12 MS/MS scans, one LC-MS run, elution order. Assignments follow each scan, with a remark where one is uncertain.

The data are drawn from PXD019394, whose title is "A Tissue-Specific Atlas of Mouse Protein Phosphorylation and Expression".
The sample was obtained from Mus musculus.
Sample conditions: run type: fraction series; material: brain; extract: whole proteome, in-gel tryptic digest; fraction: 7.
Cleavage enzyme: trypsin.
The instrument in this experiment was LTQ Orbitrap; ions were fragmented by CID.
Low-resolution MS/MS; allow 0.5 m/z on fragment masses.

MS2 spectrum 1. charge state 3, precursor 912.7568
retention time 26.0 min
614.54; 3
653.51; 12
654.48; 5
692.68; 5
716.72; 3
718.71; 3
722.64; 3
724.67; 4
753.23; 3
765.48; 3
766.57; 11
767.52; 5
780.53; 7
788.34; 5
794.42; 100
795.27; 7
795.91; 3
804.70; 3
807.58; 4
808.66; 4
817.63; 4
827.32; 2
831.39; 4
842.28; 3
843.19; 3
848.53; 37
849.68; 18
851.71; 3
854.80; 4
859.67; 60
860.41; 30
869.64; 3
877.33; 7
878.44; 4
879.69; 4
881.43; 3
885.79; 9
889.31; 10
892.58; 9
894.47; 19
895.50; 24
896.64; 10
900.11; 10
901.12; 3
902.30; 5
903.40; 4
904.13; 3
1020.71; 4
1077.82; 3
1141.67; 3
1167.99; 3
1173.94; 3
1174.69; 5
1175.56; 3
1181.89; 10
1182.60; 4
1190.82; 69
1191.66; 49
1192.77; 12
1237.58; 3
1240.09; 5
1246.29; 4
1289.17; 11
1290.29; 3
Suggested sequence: ASPVPEDHAEAAGAEQGGESTEGNAKPK as its M+2 isotope
Probability correct: 75%
Alternative assignments: ASPVPEDHAEAAGAEQGGESTEGN[Deamidated]AKPK as its M+1 isotope [10%]; ASPVPEDHAEAAGAEQ[Deamidated]GGESTEGNAKPK as its M+1 isotope [5%]
Deamidation and a 13C precursor both add about 1 Da.
What each peak is (first sequence): 794.42 -> y24+++; 859.67 -> y26+++; 1174.69 -> y12+; 1181.89 -> b25++ or y24-H2O++; 1190.82 -> y24++; 1240.09 -> y25++

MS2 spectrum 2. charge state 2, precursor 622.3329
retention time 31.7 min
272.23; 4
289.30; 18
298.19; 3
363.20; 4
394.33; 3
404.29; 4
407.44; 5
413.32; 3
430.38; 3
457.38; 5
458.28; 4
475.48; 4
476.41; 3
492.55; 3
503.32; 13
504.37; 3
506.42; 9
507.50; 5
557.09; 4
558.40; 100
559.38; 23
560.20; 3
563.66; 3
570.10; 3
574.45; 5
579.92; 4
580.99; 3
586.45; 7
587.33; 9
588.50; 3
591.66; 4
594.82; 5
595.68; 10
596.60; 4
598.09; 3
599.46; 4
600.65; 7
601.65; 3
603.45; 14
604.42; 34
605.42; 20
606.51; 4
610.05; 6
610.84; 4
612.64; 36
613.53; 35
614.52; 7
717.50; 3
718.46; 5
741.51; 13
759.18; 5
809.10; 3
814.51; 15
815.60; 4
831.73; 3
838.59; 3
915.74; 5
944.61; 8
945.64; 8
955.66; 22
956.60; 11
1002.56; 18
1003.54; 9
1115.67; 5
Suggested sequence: KISTPVDVN[Deamidated]NR
Probability correct: 98%
What each peak is: 272.23 -> y2-NH3+; 289.30 -> y2+; 404.29 -> y3+; 413.32 -> b4-NH3+; 430.38 -> b4+; 503.32 -> y4+; 504.37 -> y4+ 13C; 558.40 -> y10++; 717.50 -> y6+; 741.51 -> b7+; 814.51 -> y7+; 815.60 -> y7+ 13C; 955.66 -> b9+; 956.60 -> b9+ 13C; 1002.56 -> y9+; 1003.54 -> y9+ 13C; 1115.67 -> y10+

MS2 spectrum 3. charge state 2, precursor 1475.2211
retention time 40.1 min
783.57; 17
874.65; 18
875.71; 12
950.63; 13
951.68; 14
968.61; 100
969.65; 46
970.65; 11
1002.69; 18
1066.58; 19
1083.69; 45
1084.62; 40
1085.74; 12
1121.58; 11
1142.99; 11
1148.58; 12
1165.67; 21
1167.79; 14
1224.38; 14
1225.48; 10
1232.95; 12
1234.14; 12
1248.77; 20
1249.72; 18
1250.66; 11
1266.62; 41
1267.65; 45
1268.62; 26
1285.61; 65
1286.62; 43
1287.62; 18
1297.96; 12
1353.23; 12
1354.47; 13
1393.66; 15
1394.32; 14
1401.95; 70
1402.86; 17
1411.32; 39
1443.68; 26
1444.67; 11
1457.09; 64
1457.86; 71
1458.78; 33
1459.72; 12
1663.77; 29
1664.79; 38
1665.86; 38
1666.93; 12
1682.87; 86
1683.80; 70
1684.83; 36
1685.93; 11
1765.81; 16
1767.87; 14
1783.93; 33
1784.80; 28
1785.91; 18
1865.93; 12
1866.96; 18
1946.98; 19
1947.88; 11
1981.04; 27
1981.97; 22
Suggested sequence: ILQEYQVQYTPQGDSDDGKGNQTVHK as its M+1 isotope
Probability correct: 90%
What each peak is: 783.57 -> y7+; 874.65 -> b7+; 875.71 -> b7+ 13C; 950.63 -> y9-H2O+; 951.68 -> y9-NH3+; 968.61 -> y9+; 969.65 -> y9+ 13C; 1002.69 -> b8+; 1066.58 -> y10-NH3+; 1083.69 -> y10+; 1148.58 -> b9-NH3+; 1165.67 -> b9+; 1248.77 -> b10-H2O+; 1266.62 -> b10+; 1285.61 -> y12+; 1286.62 -> y12+ 13C; 1297.96 -> y23++; 1401.95 -> b25++; 1457.86 -> y14+; 1458.78 -> y14+ 13C; 1663.77 -> b14+; 1682.87 -> y16+; 1683.80 -> y16+ 13C; 1765.81 -> y17-H2O+; 1783.93 -> y17+; 1784.80 -> y17+ 13C; 1865.93 -> b16+; 1866.96 -> b16+ 13C; 1946.98 -> y18+; 1947.88 -> y18+ 13C; 1981.04 -> b17+; 1981.97 -> b17+ 13C

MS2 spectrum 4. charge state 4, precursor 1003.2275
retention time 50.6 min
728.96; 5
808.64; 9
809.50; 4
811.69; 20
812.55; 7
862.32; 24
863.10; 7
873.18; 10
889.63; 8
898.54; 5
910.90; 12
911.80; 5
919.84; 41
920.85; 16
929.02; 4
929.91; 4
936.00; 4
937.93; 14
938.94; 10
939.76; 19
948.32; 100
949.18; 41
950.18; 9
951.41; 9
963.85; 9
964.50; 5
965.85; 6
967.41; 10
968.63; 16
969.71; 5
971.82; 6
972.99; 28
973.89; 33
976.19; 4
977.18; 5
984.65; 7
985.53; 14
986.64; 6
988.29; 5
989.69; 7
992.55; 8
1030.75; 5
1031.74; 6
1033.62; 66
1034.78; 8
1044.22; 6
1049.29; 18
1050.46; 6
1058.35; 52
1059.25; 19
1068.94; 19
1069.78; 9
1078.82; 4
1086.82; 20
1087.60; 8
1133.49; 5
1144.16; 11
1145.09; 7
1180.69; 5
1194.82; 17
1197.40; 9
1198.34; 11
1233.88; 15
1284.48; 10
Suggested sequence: QAAAQPHTEIPEGITAEEAGIGDTPN[Deamidated]QEDQAAGHVTQAR
Probability correct: 35%
Alternative assignments: QAAAQPHTEIPEGITAEEAGIGDTPNQ[Deamidated]EDQAAGHVTQAR [15%]; QAAAQPHTEIPEGITAEEAGIGDTPNQEDQ[Deamidated]AAGHVTQAR [15%]; QAAAQPHTEIPEGITAEEAGIGDTPNQEDQAAGHVTQ[Deamidated]AR [15%]
The peaks do not settle the modification site.
What each peak is (first sequence): 808.64 -> b16++; 873.18 -> b17++; 919.84 -> y17++; 948.32 -> y18++; 972.99 -> b19++; 1033.62 -> y20++; 1058.35 -> b21++; 1068.94 -> y21++; 1086.82 -> b22++; 1133.49 -> y22++; 1144.16 -> b23++; 1194.82 -> b24++; 1198.34 -> y23++; 1233.88 -> y24++; 1284.48 -> y25++

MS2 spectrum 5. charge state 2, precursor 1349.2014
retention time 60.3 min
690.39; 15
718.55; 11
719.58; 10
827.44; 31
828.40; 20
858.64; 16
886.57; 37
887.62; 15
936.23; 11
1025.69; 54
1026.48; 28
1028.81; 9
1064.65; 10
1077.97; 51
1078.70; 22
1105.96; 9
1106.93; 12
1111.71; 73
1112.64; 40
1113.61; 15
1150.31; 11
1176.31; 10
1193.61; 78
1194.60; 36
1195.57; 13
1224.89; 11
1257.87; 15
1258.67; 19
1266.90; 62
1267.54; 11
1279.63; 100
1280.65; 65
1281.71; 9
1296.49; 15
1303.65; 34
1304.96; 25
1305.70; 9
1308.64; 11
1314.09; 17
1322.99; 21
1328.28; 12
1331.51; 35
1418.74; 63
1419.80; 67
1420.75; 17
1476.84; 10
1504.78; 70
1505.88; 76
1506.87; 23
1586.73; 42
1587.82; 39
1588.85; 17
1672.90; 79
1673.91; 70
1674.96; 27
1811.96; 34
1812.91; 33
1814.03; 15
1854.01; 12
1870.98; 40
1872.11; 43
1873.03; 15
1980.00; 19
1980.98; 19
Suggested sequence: RPPPAQAPAPQPAPQPAPTPSVGSSFF
Probability correct: 90%
What each peak is: 690.39 -> a7+; 718.55 -> b7+; 827.44 -> y8+; 828.40 -> y8+ 13C; 886.57 -> b9+; 887.62 -> b9+ 13C; 936.23 -> b19++; 1025.69 -> y10+; 1111.71 -> b11+; 1112.64 -> b11+ 13C; 1193.61 -> y12+; 1194.60 -> y12+ 13C; 1266.90 -> b26++; 1279.63 -> b13+; 1280.65 -> b13+ 13C; 1418.74 -> y14+; 1419.80 -> y14+ 13C; 1476.84 -> a15+; 1504.78 -> b15+; 1505.88 -> b15+ 13C; 1586.73 -> y16+; 1587.82 -> y16+ 13C; 1672.90 -> b17+; 1673.91 -> b17+ 13C; 1811.96 -> y18+; 1812.91 -> y18+ 13C; 1854.01 -> b19-NH3+; 1870.98 -> b19+; 1872.11 -> b19+ 13C; 1980.00 -> y20+; 1980.98 -> y20+ 13C

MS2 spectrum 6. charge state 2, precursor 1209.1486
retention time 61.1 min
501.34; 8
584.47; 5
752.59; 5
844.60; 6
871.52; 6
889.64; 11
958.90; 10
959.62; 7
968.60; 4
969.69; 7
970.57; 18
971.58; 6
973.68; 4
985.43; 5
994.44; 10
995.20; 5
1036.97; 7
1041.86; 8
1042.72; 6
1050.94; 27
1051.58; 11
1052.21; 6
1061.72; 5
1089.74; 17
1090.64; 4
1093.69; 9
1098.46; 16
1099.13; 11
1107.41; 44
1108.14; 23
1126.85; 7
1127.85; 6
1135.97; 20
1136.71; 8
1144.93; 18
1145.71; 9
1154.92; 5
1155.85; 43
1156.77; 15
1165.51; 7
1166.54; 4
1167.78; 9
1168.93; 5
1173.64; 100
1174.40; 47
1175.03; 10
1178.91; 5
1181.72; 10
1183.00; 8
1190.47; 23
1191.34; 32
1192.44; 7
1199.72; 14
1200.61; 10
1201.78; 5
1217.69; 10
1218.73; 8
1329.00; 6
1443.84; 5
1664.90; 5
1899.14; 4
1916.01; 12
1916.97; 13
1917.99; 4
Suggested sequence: RPIAQWHSLKPEEEVDALLGK as its M+1 isotope
Probability correct: 80%
Alternative assignments: RPIAQ[Deamidated]WHSLKPEEEVDALLGK [20%]
Deamidation and a 13C precursor both add about 1 Da.
What each peak is (first sequence): 501.34 -> y5+; 752.59 -> b6+; 844.60 -> y8+; 871.52 -> b7-H2O+; 889.64 -> b7+; 959.62 -> b8-NH3+; 973.68 -> y9+; 994.44 -> b17++; 1050.94 -> b18++; 1061.72 -> a9+; 1089.74 -> b9+; 1090.64 -> b9+ 13C; 1107.41 -> b19++; 1135.97 -> b20++; 1181.72 -> y11-H2O+; 1217.69 -> b10+; 1218.73 -> b10+ 13C; 1443.84 -> b12+; 1664.90 -> y15+; 1899.14 -> b16-NH3+; 1916.01 -> b16+; 1916.97 -> b16+ 13C

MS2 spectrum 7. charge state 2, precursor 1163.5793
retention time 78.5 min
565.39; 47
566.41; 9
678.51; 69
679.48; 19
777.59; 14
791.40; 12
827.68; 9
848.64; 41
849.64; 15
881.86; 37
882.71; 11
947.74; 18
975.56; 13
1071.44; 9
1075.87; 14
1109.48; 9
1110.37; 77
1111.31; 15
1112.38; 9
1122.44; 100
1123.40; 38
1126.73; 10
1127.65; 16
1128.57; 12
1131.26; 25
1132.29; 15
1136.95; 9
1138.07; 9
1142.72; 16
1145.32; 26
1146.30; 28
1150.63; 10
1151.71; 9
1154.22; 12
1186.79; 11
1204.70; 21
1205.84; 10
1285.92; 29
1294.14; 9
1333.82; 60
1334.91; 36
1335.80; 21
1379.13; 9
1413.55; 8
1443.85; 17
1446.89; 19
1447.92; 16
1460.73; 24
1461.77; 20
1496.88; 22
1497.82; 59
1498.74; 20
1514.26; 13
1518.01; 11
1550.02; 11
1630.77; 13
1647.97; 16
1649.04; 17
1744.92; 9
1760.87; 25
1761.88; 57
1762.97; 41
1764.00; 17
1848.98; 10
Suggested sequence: QGQYSPM[Oxidation]AIEEQVAVIYAGVR as its M+1 isotope
Probability correct: 50%
Alternative assignments: QGQ[Deamidated]YSPM[Oxidation]AIEEQVAVIYAGVR [25%]; Q[Deamidated]GQYSPM[Oxidation]AIEEQVAVIYAGVR [10%]
What each peak is (first sequence): 565.39 -> y5+; 566.41 -> y5+ 13C; 678.51 -> y6+; 679.48 -> y6+ 13C; 777.59 -> y7+; 791.40 -> b7-NH3+; 848.64 -> y8+; 849.64 -> y8+ 13C; 881.86 -> y16++; 947.74 -> y9+; 975.56 -> b9-NH3+; 1154.22 -> parent-H2O++; 1204.70 -> y11+; 1205.84 -> y11+ 13C; 1333.82 -> y12+; 1334.91 -> y12+ 13C; 1446.89 -> y13+; 1447.92 -> y13+ 13C; 1460.73 -> b13-NH3+; 1461.77 -> b13-NH3+ 13C; 1518.01 -> y14+; 1630.77 -> b15-NH3+; 1647.97 -> b15+ or y15-NH3+; 1744.92 -> y16-NH3+; 1760.87 -> b16+; 1761.88 -> y16+; 1762.97 -> y16+ 13C; 1848.98 -> y17+

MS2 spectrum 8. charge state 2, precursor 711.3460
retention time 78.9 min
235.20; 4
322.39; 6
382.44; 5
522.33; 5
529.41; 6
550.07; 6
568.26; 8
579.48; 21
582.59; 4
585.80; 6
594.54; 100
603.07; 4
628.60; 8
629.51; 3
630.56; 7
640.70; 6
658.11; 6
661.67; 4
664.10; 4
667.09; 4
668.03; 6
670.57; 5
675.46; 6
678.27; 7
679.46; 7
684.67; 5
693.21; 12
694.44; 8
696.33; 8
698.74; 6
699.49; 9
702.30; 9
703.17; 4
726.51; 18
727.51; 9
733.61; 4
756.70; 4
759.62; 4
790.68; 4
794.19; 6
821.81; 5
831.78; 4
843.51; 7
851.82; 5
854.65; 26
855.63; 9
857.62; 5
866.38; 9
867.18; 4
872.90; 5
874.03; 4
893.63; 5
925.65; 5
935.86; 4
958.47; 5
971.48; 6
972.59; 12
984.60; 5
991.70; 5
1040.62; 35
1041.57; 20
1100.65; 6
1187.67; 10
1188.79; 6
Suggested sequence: SFFN[Deamidated]AQFGSLFR
Probability correct: 99%
What each peak is: 235.20 -> b2+; 322.39 -> y2+; 522.33 -> y4+; 568.26 -> b5+; 579.48 -> y5+; 594.54 -> y10++; 668.03 -> y11++; 696.33 -> b6+; 702.30 -> parent-H2O++; 726.51 -> y6+; 727.51 -> y6+ 13C; 843.51 -> b7+; 854.65 -> y7+; 855.63 -> y7+ 13C; 925.65 -> y8+; 1040.62 -> y9+; 1041.57 -> y9+ 13C; 1100.65 -> b10+; 1187.67 -> y10+; 1188.79 -> y10+ 13C

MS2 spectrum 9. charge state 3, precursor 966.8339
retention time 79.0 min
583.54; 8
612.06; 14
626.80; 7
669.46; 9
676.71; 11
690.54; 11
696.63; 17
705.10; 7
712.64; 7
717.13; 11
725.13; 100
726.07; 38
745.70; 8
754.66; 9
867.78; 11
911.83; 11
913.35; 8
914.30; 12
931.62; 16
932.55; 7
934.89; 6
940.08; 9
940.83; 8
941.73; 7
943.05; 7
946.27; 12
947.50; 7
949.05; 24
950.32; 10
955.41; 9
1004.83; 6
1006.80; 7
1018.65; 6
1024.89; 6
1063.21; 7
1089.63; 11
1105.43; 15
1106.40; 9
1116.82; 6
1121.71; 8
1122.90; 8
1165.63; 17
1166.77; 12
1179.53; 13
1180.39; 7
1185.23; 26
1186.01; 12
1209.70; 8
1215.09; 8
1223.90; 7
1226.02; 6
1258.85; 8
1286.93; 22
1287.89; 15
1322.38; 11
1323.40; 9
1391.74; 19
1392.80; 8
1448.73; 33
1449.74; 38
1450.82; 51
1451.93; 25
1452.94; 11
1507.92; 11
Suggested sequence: AALAGGTTMIIDHVVPE[Carbamidomethyl]PGSSLLTSFEK
Probability correct: 30%
What each peak is: 583.54 -> y11++; 626.80 -> b13++; 676.71 -> b14++ or y12++; 717.13 -> b15-H2O++; 725.13 -> y13++; 867.78 -> b17++; 950.32 -> y17++; 1006.80 -> y18++; 1063.21 -> y19++; 1165.63 -> y11+; 1166.77 -> y11+ 13C; 1179.53 -> y21++; 1286.93 -> y24++; 1322.38 -> y25++; 1448.73 -> y13+; 1450.82 -> b15+; 1451.93 -> b15+ 13C

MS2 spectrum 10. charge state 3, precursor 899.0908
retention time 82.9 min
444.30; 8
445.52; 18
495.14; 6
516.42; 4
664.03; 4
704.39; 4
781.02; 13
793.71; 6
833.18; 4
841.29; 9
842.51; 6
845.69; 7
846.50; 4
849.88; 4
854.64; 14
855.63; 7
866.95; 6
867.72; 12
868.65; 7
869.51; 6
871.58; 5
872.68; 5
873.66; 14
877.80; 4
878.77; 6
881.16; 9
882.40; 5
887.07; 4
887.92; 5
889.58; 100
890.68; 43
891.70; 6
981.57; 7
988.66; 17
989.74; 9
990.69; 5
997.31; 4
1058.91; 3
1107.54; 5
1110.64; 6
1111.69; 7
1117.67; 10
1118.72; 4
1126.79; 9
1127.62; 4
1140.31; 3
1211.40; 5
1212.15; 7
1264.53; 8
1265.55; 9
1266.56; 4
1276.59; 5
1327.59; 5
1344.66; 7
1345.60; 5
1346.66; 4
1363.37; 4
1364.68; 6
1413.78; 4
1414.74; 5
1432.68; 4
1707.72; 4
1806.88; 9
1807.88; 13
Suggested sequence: NTLN[Deamidated]PYYNESFSFEVPFEQIQK
Probability correct: 50%
Alternative assignments: N[Deamidated]TLNPYYNESFSFEVPFEQIQK [40%]
The peaks do not settle the modification site.
What each peak is (first sequence): 444.30 -> b4+; 445.52 -> y7++; 516.42 -> y4+; 664.03 -> b11-H2O++; 704.39 -> b6+; 781.02 -> b13-H2O++; 793.71 -> y13++; 854.64 -> b14++; 871.58 -> y7-H2O+; 889.58 -> y7+; 890.68 -> y7+ 13C; 981.57 -> b8+; 988.66 -> y8+; 989.74 -> y8+ 13C; 1110.64 -> b9+; 1117.67 -> y9+; 1118.72 -> y9+ 13C; 1126.79 -> y18++; 1327.59 -> b11-NH3+; 1344.66 -> b11+; 1345.60 -> b11+ 13C; 1413.78 -> b12-H2O+; 1707.72 -> b14+; 1806.88 -> b15+

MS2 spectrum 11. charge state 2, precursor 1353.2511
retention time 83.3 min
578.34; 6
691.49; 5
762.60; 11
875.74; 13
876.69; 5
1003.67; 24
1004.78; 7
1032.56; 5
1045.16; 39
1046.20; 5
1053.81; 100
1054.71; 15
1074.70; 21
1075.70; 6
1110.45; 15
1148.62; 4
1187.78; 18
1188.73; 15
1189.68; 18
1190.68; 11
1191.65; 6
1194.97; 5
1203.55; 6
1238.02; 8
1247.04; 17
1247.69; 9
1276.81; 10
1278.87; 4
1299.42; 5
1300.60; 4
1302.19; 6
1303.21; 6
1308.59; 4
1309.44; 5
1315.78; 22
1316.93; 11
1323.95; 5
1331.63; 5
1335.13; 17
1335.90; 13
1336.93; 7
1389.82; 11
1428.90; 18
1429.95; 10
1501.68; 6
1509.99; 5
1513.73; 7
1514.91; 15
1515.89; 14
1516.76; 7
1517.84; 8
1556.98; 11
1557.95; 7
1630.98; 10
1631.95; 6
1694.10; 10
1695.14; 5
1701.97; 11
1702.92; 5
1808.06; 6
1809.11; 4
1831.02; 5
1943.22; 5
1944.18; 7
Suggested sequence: VLSWIPSNNHQLQLAGALAIANFAR as its M+1 isotope
Probability correct: 98%
What each peak is: 578.34 -> y5+; 691.49 -> y6+; 762.60 -> y7+; 875.74 -> y8+; 876.69 -> y8+ 13C; 1003.67 -> y10+; 1004.78 -> y10+ 13C; 1053.81 -> y20++; 1074.70 -> y11+; 1075.70 -> y11+ 13C; 1110.45 -> y21++; 1148.62 -> b10+; 1187.78 -> y12+; 1188.73 -> y12+ 13C; 1247.04 -> y23++; 1276.81 -> b11+; 1315.78 -> y13+; 1316.93 -> y13+ 13C; 1389.82 -> b12+; 1428.90 -> y14+; 1429.95 -> y14+ 13C; 1517.84 -> b13+; 1556.98 -> y15+; 1557.95 -> y15+ 13C; 1630.98 -> b14+; 1631.95 -> b14+ 13C; 1694.10 -> y16+; 1695.14 -> y16+ 13C; 1701.97 -> b15+; 1702.92 -> b15+ 13C; 1808.06 -> y17+; 1809.11 -> y17+ 13C; 1943.22 -> b18+; 1944.18 -> b18+ 13C

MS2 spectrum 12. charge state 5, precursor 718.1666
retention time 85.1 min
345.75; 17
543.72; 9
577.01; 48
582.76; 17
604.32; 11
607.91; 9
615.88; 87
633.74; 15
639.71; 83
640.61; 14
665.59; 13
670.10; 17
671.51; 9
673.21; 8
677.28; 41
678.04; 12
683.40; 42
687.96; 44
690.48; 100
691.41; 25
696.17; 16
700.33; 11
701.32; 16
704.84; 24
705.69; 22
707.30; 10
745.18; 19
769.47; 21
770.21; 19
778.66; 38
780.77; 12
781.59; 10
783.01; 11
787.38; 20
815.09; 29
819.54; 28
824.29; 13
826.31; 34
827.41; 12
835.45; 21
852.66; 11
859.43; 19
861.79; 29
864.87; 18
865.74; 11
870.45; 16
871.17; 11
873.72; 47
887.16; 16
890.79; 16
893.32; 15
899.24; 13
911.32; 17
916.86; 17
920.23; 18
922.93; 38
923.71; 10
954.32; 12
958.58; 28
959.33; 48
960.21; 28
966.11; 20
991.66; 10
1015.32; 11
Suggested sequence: VKVENHYDFQDIASVVALTQTYATAEPFIDAK as its M+3 isotope
Probability correct: 65%
Alternative assignments: VKVENHYDFQDIASVVALTQ[Deamidated]TYATAEPFIDAK as its M+2 isotope [10%]; VKVEN[Deamidated]HYDFQDIASVVALTQTYATAEPFIDAK as its M+2 isotope [10%]
Deamidation and a 13C precursor both add about 1 Da.
What each peak is (first sequence): 615.88 -> b16+++; 639.71 -> b17+++; 677.28 -> b18+++; 690.48 -> y6+; 691.41 -> y6+ 13C; 707.30 -> b6+; 778.66 -> y14++; 819.54 -> y7+; 870.45 -> b7+ or y16++; 873.72 -> b15++; 920.23 -> y17++; 922.93 -> b16++; 958.58 -> b17++; 991.66 -> y9+; 1015.32 -> b18++